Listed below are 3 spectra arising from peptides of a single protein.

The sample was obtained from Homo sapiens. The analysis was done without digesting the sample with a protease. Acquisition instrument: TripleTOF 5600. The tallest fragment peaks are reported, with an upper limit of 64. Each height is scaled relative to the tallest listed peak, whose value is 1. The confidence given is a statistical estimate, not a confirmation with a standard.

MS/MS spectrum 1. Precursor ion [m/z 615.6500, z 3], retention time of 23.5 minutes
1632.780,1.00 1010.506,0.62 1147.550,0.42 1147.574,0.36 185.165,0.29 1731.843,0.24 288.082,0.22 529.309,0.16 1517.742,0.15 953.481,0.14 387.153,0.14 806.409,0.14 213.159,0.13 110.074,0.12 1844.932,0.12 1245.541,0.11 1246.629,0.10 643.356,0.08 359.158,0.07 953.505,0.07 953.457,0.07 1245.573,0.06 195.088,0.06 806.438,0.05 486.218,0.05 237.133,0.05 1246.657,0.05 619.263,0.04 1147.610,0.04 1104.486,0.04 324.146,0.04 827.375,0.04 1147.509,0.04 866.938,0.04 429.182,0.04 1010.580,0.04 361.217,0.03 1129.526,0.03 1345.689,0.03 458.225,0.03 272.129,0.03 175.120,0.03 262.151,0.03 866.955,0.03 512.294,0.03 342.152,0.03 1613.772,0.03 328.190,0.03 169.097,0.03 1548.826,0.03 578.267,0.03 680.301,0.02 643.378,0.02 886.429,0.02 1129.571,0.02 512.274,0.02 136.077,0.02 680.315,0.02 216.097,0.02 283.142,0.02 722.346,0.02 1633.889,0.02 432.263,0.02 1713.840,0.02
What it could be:
1. IVDGDVVHGFYNPAVSR	secure
Assigned peaks: H immonium (110.074) | Y immonium (136.077) | internal PA (169.097) | y1 (175.120) | a2 (185.165) | internal HG (195.088) | b2 (213.159) | internal VH (237.133) | y2 (262.151) | internal VDG (272.129) | internal NPA (283.142) | internal DGD (288.082) | b3 (328.190) | internal HGF (342.152) | y3 (361.217) | internal VDGD (387.153) | y4 (432.263) | y5-NH3 (512.274) | y5 (529.309) | y6 (643.356) | y13-NH3^2 (722.346) | y7 (806.409) | b16-NH3^2 (827.375) | y8 (953.481) | y9 (1010.506) | y10-H2O (1129.571) | y10 (1147.574) | y11 (1246.629) | y12 (1345.689) | y14 (1517.742) | y15 (1632.780) | y16-H2O (1713.840) | y16 (1731.843) | precursor (1844.932)

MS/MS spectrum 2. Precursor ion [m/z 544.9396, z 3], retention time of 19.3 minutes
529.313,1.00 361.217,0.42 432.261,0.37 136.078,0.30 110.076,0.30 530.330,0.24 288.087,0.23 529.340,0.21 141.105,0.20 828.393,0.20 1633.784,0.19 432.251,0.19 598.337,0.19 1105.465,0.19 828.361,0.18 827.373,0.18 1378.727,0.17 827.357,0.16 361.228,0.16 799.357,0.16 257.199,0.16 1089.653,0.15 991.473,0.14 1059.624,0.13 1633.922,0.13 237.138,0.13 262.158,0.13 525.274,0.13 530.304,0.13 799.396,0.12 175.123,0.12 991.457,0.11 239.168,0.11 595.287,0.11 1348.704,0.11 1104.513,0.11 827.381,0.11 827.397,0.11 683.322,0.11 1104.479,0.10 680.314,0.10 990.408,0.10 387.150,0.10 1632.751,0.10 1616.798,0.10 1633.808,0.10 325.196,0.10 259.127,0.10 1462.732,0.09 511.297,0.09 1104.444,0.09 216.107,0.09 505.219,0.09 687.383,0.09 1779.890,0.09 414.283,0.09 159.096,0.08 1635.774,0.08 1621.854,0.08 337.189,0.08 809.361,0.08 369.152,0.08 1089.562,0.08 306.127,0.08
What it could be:
1. DGDVVHGFYNPAVSR	probable
Assigned peaks: Y immonium (136.078) | y1 (175.123) | y2 (262.158) | b3 (288.087) | y3 (361.217) | b4-H2O (369.152) | b4 (387.150) | y4 (432.261) | internal HGFY (505.219) | y5-H2O (511.297) | y5 (529.313) | b7 (680.314) | b8-H2O (809.361) | b8 (827.373) | b9 (990.408) | b10 (1104.479)

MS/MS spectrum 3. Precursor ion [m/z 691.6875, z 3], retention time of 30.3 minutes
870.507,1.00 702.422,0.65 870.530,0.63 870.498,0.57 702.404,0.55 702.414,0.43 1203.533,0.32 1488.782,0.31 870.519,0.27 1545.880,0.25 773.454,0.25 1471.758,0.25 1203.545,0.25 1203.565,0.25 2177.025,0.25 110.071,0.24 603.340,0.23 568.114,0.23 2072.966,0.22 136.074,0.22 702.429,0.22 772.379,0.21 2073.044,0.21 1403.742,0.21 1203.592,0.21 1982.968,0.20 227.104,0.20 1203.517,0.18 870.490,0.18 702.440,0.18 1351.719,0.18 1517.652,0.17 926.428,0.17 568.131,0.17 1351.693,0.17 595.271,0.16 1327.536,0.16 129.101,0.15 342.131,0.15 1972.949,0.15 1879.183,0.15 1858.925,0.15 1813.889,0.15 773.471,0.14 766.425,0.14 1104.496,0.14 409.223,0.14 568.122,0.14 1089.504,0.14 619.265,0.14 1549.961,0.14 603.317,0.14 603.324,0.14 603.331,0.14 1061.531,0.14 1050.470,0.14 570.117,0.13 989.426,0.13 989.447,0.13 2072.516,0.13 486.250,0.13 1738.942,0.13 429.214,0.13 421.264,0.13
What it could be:
1. VDGDVVHGFYNPAVSRIVE	secure
Assigned peaks: H immonium (110.071) | Y immonium (136.074) | y5 (603.340) | y6 (702.414) | y7 (773.454) | y8 (870.507) | b9 (926.428) | b10 (1089.504) | b11 (1203.545) | y12 (1351.693) | y13-NH3 (1471.758) | y13 (1488.782) | y17 (1858.925) | precursor (2073.044)

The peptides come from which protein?
Calcium-transporting ATPase type 2C member 1 (ATP2C1, P98194).

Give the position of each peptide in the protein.
IVDGDVVHGFYNPAVSR (387-403), VDGDVVHGFYNPAVSRIVE (388-406), DGDVVHGFYNPAVSR (389-403).

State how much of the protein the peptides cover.
Together they cover 20 out of 919 residues (2%).